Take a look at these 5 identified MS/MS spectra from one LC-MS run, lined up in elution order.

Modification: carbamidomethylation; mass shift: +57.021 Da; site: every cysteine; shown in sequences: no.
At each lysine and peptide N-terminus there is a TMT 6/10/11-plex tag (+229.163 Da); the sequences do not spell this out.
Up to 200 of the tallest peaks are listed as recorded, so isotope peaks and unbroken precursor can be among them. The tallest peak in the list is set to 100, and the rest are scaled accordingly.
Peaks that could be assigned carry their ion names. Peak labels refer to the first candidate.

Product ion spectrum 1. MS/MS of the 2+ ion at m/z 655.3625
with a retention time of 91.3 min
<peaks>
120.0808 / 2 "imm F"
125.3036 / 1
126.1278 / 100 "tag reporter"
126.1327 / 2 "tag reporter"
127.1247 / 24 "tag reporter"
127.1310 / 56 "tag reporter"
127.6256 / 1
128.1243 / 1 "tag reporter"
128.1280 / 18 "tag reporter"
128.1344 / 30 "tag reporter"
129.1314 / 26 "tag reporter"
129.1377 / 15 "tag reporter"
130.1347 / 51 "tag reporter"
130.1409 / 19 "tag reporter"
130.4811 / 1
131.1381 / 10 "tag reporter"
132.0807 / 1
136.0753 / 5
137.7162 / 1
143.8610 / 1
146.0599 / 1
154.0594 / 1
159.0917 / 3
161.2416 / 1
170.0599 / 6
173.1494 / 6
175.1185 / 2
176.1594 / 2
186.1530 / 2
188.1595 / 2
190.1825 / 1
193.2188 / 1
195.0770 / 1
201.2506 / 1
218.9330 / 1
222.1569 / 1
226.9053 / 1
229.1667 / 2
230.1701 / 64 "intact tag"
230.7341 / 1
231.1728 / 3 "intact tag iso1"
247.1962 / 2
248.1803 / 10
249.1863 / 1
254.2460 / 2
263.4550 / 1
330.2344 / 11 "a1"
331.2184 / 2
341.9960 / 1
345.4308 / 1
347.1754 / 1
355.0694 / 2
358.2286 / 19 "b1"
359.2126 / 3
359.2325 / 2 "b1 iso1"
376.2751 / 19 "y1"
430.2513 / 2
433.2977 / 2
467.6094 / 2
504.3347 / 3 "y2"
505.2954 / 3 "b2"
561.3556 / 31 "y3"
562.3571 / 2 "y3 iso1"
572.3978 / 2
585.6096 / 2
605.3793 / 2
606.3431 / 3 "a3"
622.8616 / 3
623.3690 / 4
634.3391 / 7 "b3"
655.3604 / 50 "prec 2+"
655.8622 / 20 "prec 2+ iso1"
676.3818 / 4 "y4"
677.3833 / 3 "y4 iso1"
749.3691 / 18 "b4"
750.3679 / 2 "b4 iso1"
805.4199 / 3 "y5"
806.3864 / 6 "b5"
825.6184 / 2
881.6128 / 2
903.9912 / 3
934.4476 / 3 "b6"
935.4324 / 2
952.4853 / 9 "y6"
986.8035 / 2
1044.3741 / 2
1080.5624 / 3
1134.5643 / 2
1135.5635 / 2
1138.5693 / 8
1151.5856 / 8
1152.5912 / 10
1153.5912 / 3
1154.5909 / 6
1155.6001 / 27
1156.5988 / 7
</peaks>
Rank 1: QFEDGQK, 0.99
Error: +1.9 ppm; Intensity explained: 78%; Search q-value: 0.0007; Precursor neutral mass: 1308.710 Da; Termini: one end was not made by the enzyme

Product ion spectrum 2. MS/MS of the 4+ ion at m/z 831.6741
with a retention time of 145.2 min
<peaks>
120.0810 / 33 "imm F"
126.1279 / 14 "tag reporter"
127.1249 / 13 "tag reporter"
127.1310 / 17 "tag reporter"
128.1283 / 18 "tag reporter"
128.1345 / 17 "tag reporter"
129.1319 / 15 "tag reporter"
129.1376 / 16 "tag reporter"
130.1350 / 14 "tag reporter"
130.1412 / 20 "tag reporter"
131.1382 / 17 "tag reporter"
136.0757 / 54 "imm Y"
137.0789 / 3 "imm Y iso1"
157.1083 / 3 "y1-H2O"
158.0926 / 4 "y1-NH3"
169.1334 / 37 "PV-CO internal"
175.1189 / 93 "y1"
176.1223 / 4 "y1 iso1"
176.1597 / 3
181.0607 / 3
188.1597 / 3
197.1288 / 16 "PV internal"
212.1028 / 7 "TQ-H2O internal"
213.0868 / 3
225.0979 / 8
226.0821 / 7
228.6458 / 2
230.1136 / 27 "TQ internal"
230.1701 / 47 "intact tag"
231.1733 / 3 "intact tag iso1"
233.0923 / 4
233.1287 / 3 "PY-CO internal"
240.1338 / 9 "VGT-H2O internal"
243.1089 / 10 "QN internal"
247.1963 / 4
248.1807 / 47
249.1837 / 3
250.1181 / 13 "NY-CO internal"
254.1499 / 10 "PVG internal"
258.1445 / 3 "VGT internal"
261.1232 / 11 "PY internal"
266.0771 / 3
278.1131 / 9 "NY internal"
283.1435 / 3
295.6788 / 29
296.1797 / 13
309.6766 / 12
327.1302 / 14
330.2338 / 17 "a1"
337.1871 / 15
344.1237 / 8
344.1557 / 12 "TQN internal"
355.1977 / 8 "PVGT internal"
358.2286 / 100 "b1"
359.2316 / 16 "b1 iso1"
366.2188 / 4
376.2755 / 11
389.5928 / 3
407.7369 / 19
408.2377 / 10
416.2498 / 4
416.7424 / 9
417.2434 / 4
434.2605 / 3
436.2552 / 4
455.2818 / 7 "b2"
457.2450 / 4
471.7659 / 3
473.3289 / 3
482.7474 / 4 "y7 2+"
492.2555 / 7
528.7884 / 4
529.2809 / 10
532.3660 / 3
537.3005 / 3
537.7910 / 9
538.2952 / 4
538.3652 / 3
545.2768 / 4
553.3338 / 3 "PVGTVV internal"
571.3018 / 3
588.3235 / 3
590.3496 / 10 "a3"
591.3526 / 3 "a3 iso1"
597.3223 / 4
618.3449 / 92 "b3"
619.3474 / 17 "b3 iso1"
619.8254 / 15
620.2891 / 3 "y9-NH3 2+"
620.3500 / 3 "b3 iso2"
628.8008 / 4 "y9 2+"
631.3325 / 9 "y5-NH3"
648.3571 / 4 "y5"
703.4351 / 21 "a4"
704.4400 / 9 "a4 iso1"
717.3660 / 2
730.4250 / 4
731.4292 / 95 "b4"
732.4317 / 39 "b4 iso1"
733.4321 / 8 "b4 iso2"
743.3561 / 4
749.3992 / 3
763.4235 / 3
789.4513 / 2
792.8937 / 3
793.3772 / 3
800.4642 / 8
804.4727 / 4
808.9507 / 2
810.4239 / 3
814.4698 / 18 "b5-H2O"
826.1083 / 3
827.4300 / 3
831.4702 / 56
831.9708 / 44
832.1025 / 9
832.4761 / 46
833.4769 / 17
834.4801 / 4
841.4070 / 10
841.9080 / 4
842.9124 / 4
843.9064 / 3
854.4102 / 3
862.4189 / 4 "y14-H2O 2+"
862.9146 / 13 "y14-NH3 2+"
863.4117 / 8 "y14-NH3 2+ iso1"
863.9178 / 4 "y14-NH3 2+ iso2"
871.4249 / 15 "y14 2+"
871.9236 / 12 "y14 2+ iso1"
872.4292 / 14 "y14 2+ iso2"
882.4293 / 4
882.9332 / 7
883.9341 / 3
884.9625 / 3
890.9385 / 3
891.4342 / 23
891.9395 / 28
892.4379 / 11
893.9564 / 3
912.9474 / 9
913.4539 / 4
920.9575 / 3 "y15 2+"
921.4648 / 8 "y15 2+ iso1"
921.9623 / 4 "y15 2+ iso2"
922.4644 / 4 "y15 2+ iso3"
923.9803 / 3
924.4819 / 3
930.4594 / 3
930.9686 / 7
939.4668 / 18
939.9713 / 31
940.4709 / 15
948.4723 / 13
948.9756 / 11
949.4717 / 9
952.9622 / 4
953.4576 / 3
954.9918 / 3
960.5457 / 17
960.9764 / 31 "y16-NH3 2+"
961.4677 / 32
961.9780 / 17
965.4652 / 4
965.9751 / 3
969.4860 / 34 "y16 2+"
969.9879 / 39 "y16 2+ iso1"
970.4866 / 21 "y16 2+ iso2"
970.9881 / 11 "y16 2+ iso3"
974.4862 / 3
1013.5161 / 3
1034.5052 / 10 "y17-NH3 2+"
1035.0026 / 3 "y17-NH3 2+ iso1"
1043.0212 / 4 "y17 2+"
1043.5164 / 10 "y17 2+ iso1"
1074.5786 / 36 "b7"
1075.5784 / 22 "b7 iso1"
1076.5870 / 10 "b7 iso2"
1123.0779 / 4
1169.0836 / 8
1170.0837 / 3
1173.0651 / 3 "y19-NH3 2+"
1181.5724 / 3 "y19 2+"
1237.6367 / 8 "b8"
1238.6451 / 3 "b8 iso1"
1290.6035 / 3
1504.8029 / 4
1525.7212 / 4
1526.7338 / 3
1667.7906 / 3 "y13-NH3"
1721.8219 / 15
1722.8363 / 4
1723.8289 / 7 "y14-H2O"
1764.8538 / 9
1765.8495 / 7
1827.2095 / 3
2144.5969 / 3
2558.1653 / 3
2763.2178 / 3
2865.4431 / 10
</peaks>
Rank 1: QPYITQNYFPVGTVVEYECRPGYRR via the M+2 peak, 0.99
Intensity explained: 59%; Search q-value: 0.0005; Precursor neutral mass: 3322.667 Da (M+2 peak)

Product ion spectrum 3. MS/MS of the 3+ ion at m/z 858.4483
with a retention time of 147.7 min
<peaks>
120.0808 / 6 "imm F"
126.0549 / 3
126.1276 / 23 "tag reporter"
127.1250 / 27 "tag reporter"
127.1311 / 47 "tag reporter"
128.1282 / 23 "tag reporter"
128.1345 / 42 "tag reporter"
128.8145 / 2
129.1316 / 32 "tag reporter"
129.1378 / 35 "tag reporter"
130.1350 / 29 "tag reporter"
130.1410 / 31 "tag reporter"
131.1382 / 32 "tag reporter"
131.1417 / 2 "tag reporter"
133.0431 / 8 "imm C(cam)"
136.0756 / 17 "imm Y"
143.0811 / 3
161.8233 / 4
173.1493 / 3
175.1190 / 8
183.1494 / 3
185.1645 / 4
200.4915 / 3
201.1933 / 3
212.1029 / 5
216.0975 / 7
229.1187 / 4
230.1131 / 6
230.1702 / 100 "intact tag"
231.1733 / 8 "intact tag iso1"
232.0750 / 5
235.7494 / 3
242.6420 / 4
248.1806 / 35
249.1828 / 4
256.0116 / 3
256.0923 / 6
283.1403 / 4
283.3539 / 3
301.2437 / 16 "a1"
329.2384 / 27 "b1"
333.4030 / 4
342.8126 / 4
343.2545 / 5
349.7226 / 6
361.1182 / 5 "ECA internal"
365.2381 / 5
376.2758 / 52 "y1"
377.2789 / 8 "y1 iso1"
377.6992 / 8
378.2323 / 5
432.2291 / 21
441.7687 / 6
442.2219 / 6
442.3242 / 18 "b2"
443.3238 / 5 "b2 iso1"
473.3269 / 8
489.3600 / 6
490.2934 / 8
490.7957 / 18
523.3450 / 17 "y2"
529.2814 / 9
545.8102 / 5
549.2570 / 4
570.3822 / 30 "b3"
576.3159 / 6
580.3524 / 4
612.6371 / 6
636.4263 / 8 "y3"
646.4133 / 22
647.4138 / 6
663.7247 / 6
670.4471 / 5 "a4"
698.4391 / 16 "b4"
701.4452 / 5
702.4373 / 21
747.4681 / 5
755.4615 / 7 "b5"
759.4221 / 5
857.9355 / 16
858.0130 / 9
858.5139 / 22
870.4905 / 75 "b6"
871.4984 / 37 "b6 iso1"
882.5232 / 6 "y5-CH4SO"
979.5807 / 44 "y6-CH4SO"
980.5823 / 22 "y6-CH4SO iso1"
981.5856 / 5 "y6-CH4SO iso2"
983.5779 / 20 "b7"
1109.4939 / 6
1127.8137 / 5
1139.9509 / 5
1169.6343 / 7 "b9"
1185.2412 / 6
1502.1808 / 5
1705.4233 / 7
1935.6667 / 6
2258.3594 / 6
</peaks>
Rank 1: VLQQGDIGECAEPYM[Oxidation]IFK via the M+1 peak, 0.90; or VLQQGDIGECAEP[Oxidation]YMIFK via the M+1 peak, 0.05
These differ only in where the modification sits.
Intensity explained: 68%; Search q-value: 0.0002; Precursor neutral mass: 2572.323 Da (M+1 peak)

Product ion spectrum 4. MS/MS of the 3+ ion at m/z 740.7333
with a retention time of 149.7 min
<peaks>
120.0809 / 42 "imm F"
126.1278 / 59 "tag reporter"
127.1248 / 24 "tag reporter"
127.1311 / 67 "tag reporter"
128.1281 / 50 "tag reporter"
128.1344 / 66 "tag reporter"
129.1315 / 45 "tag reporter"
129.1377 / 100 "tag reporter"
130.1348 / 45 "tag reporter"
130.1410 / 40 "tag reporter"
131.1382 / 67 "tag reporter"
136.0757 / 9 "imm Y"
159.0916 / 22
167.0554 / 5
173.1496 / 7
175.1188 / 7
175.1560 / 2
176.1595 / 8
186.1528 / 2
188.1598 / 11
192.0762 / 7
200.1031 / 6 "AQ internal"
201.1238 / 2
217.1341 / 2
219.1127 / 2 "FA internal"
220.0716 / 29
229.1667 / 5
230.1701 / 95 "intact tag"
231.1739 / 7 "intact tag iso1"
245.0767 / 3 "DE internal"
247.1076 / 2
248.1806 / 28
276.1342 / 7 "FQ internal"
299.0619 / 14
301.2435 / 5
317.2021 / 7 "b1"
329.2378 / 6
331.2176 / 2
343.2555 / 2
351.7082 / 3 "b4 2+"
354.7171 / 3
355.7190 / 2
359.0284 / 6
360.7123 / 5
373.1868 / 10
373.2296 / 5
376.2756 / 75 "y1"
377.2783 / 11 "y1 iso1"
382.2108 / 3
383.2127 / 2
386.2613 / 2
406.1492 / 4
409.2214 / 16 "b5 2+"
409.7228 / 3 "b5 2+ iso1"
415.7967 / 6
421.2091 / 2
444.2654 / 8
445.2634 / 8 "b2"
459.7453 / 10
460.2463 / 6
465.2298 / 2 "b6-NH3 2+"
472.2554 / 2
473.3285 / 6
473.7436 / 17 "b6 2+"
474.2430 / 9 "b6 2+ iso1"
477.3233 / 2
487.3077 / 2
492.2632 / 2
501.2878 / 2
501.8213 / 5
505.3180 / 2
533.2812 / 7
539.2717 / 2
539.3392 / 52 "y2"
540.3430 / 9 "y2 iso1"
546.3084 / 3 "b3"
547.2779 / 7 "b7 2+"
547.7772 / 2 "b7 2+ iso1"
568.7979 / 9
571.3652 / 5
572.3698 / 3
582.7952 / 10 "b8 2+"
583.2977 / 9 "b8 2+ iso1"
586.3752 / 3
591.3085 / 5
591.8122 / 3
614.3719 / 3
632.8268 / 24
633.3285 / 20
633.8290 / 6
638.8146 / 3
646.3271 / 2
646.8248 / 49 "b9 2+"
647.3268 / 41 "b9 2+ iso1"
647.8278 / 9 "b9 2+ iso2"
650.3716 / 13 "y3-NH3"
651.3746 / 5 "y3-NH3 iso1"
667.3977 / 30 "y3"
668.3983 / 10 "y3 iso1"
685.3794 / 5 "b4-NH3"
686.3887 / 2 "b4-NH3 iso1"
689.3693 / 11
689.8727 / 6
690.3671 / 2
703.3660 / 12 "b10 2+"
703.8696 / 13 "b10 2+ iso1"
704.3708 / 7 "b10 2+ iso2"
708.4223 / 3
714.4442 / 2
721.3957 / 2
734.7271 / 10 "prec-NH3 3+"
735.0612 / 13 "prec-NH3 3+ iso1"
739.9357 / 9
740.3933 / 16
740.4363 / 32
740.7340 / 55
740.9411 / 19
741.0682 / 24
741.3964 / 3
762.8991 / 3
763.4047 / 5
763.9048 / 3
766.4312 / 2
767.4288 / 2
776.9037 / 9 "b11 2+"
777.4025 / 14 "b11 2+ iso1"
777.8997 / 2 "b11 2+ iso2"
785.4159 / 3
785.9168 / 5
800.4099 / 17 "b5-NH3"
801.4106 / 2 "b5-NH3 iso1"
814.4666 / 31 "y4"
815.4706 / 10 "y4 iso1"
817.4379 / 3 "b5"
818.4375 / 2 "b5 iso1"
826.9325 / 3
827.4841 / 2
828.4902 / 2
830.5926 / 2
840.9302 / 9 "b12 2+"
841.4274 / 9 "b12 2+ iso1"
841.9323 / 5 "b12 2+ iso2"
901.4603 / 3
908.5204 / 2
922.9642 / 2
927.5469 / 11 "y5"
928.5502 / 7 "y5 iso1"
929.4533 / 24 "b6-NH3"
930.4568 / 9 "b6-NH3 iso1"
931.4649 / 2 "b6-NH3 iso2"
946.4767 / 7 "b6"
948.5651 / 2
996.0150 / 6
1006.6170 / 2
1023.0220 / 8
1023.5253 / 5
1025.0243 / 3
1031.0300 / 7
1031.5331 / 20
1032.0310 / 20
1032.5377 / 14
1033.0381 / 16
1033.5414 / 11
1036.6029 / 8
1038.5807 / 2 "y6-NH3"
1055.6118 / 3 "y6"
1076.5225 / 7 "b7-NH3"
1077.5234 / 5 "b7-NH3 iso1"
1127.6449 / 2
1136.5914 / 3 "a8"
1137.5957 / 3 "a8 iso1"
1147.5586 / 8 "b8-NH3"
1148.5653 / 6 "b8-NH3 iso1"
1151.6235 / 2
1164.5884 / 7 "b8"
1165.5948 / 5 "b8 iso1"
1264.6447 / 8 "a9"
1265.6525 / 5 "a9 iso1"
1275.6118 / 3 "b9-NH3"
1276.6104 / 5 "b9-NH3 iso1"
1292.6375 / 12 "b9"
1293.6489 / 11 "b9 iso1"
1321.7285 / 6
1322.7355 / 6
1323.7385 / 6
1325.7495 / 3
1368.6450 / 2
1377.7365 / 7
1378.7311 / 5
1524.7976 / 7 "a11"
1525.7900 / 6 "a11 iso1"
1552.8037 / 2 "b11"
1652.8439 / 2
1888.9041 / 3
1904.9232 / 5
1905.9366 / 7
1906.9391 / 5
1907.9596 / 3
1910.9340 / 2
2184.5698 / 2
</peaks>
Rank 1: SQTRDEFAQLFQYK via the M+1 peak, 0.99
Intensity explained: 66%; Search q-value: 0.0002; Precursor neutral mass: 2219.178 Da (M+1 peak)

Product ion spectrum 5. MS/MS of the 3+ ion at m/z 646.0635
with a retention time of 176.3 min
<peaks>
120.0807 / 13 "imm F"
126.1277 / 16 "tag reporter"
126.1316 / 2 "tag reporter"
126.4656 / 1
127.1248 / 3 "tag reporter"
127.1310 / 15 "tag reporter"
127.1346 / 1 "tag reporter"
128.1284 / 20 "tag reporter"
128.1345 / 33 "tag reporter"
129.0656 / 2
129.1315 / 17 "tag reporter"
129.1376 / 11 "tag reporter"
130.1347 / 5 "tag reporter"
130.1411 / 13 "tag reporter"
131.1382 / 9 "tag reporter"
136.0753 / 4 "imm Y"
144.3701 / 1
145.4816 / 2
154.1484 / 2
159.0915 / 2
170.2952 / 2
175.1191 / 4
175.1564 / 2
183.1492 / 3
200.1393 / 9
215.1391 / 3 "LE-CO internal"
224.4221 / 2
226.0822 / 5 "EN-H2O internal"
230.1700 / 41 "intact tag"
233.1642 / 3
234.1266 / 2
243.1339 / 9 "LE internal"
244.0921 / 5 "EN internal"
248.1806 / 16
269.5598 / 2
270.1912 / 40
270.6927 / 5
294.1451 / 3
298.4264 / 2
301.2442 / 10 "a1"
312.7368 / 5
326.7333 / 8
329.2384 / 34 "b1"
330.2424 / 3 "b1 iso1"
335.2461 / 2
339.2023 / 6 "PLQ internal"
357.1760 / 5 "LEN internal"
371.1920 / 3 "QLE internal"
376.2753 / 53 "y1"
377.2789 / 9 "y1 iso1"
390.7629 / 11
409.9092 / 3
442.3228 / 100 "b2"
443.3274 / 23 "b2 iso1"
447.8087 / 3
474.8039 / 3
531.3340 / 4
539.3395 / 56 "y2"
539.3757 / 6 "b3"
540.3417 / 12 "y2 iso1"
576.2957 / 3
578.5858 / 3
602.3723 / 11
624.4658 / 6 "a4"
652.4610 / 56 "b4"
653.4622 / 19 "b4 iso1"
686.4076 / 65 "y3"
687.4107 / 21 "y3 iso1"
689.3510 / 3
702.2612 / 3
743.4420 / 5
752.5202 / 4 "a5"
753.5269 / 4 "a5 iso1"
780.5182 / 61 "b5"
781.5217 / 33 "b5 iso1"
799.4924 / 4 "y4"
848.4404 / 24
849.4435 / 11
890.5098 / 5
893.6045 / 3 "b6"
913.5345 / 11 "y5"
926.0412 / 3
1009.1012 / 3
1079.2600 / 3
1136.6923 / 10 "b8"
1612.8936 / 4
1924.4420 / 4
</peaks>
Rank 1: VLPLQLENIFYK via the M+1 peak, 0.99
Intensity explained: 79%; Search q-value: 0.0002; Precursor neutral mass: 1935.169 Da (M+1 peak)

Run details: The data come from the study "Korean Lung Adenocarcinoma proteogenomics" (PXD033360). This one is from Homo sapiens. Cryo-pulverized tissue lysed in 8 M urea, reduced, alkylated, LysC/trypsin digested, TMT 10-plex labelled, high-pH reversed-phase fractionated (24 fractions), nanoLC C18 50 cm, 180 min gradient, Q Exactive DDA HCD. Proteins were proteolysed with trypsin. The fragmentation method was HCD, and the measurements were made on Q Exactive.